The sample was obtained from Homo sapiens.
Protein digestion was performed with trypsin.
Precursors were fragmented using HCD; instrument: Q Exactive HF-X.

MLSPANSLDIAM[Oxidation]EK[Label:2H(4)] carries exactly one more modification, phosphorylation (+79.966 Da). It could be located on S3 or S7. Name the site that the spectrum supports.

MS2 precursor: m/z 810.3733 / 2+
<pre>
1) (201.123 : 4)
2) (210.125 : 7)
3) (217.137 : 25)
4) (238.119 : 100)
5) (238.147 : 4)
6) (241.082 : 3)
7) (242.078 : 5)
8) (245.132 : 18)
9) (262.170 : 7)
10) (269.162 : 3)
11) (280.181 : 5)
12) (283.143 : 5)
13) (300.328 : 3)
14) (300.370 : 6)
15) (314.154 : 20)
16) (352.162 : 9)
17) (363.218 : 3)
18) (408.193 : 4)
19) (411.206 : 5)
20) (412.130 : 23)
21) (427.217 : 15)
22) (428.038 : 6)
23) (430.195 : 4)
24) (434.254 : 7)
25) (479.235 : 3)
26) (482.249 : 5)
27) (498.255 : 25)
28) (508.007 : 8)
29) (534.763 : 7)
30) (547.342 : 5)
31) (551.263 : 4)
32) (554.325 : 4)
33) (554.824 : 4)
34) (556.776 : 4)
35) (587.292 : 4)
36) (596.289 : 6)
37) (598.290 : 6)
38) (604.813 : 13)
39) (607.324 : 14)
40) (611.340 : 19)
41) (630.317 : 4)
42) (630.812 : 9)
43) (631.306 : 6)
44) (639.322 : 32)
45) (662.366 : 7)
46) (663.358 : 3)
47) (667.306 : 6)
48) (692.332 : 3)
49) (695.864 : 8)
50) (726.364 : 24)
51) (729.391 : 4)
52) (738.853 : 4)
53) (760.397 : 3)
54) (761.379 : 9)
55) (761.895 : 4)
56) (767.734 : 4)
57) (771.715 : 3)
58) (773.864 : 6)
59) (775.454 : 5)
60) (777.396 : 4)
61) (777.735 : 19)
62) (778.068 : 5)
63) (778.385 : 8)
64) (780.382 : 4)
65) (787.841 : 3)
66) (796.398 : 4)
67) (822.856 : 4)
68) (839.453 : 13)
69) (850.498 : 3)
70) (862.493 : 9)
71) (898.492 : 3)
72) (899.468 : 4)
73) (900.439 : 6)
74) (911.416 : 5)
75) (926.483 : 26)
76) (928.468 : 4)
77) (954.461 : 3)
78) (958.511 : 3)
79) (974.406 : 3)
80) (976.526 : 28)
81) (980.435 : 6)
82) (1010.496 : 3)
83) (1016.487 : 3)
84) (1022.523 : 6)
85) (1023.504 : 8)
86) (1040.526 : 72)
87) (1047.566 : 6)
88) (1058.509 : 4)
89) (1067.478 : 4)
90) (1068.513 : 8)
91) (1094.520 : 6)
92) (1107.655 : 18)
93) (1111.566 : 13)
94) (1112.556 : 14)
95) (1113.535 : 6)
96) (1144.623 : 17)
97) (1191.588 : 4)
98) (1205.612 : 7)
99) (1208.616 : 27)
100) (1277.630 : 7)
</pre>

The modification must be on S3, not on S7, to fit y8 at 926.483, y9 at 1040.526 and y11 at 1208.616. Assigned site S3: MLS[Phospho]PANSLDIAM[Oxidation]EK[Label:2H(4)].

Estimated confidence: confident
Annotated peaks: {"internal SL": 201.123, "a2": 217.137, "b2": 245.132, "y2-H2O": 262.170, "y2": 280.181, "internal PAN": 283.143, "b3-H3PO4": 314.154, "y3-CH4SO": 363.218, "b4-H3PO4": 411.206, "b3": 412.130, "y3": 427.217, "internal NSLD": 430.195, "y4-CH4SO": 434.254, "b5-H3PO4": 482.249, "y4": 498.255, "y5-CH4SO": 547.342, "b6-H3PO4": 596.289, "y11++": 604.813, "y5": 611.340, "y12-H3PO4++": 639.322, "y6-CH4SO": 662.366, "y13-H3PO4++": 695.864, "y6": 726.364, "prec-H3PO4++": 761.379, "y7-CH4SO": 775.454, "b8-H3PO4": 796.398, "y7": 839.453, "y8": 926.483, "y9-CH4SO": 976.526, "y9-H2O": 1022.523, "y9-NH3": 1023.504, "y9": 1040.526, "y10-CH4SO": 1047.566, "y10": 1111.566, "y11-CH4SO": 1144.623, "y11-NH3": 1191.588, "y11": 1208.616, "y12-H3PO4": 1277.630}